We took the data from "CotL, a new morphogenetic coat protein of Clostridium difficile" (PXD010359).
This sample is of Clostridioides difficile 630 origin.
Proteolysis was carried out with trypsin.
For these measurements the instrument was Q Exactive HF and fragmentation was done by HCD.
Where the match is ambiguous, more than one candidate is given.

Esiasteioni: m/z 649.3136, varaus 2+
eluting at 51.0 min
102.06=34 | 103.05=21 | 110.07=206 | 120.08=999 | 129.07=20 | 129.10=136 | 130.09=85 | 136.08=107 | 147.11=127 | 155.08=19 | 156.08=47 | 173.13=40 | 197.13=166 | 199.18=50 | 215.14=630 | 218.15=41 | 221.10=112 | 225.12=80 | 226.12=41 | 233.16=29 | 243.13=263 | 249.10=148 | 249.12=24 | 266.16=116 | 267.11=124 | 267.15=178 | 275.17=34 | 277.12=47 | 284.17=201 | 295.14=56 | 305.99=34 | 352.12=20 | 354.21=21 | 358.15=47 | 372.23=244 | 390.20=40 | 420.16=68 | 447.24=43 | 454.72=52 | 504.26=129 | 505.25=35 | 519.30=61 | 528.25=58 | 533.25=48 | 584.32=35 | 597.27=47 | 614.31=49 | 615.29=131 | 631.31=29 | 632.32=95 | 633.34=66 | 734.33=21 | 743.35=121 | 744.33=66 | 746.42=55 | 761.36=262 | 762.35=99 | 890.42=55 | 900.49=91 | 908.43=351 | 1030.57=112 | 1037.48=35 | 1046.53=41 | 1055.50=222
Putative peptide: ELFFEQGYHK
Match probability: 99%
Modifications: none; Molecular formula: C62H84N14O17; Calculated monoisotopic mass: 1296.6139 Da; Cleavages seen: 8 of 9; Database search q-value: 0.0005; Protein: Transcriptional regulator, TetR family (CD630_22030, Q185Z0); Residues: 20-29; Precursor neutral mass: 1296.613 Da
Fragment annotation: y1 at 147.11 | y2 at 284.17 | y3 at 447.24 | y4 at 504.26 | y5 at 632.32 | y6 at 761.36 | y7 at 908.43 | y7²⁺ at 454.72 | y8 at 1055.50 | y8²⁺ at 528.25 | b2 at 243.13 | b3 at 390.20 | y1-H2O at 129.10 | y1-NH3 at 130.09 | y2-H2O at 266.16 | y2-NH3 at 267.15 | y5-NH3 at 615.29 | y6-H2O at 743.35 | y6-NH3 at 744.33 | y7-H2O at 890.42 | y8-H2O at 1037.48 | b2-H2O at 225.12 | a1 at 102.06 | a2 at 215.14 | int. FE-CO at 249.12 | int. FE at 277.12 | int. FF at 295.14 | int. GYH at 358.15 | imm. H at 110.07 | imm. F at 120.08 | imm. Y at 136.08
Apparently also in the isolation window: EHGNLLNFPGAK, charge 2, m/z 648.84; its peaks: y2 at 218.15 | b2 at 267.11 | y3 at 275.17 | y5 at 519.30 | y6 at 633.34 | y7 at 746.42 | y10 at 1030.57